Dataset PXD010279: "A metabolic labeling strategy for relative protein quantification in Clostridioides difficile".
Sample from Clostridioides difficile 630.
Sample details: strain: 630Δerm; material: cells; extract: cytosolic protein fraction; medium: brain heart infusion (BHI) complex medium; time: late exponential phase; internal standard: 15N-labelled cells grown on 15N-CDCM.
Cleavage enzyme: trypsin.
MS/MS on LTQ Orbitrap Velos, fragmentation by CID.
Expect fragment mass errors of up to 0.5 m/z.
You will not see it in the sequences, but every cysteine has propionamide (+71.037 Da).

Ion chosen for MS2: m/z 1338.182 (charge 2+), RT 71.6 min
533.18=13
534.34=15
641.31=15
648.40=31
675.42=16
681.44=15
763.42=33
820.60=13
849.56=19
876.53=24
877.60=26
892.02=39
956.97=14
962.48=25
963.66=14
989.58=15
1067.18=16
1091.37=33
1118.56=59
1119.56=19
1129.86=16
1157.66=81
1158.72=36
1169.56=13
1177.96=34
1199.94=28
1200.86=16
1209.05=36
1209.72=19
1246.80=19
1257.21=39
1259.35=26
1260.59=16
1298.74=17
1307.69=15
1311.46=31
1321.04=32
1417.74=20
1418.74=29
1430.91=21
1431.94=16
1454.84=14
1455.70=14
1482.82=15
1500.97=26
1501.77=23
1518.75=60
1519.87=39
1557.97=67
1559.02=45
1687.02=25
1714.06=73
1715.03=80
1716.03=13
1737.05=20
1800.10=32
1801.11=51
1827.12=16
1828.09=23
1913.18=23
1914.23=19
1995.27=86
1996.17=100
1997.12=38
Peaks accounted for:
533.18,y(5)
648.40,y(6)
681.44,b(7)
763.42,y(7)
849.56,b(9)
876.53,y(8)
962.48,b(10)
963.66,b(10) iso1
989.58,y(9)
1118.56,b(12)
1119.56,b(12) iso1
1157.66,y(11)
1158.72,y(11) iso1
1177.96,y(25)^2+
1246.80,b(14)
1259.35,y(26)^2+
1417.74,b(16)
1482.82,y(15)-18
1500.97,y(15)
1518.75,b(17)
1519.87,b(17) iso1
1557.97,y(16)
1559.02,y(16) iso1
1687.02,b(19)
1714.06,y(18)
1715.03,y(18) iso1
1800.10,b(20)
1827.12,y(19)
1828.09,y(19) iso1
1913.18,b(21)
1914.23,b(21) iso1
1995.27,y(21)
1996.17,y(21) iso1
Peptide candidates:
- SAYSSGKPAIGVGAGNTPAIIDDSADIK [almost certain, 99%]
Theoretical neutral mass: 2674.3450 Da
Explained intensity: 63%
Cleavages seen: 15 of 27
Protein: Aldehyde-alcohol dehydrogenase (adhE1, Q184F6)
Residues: 204-231
Observed mass: 2674.349 Da
Stretches of unproven order: S1-A2, S4-K7, P8-A9, G11-V12, G15-N16, P18-A19, S24-K28